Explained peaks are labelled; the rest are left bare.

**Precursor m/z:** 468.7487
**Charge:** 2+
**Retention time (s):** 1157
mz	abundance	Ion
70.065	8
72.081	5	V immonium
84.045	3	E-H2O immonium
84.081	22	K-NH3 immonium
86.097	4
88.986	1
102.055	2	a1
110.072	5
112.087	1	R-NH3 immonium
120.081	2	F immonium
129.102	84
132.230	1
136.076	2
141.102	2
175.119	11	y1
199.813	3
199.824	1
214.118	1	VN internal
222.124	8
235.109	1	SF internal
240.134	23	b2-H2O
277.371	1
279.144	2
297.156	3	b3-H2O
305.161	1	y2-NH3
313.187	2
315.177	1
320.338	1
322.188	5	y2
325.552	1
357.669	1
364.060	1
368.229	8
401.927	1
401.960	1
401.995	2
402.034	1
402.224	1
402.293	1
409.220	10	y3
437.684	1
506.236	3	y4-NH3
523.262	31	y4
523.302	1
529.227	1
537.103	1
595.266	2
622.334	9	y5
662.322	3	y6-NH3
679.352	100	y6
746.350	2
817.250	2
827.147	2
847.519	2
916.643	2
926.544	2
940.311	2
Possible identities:
* EKGVNSFR (confidence 99%)
Chemical formula: C40H65N13O13 | Calculated mass: 935.4825 Da | Bonds covered: 6 of 7 | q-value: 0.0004

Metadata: This one is from Schistosoma mansoni. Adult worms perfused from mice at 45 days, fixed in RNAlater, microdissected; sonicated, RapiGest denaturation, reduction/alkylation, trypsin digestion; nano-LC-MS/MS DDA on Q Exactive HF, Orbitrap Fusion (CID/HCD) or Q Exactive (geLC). Recorded for this sample: material: esophageal fragment; time: adult, 45 days after mouse infection. The enzyme used for digestion was trypsin.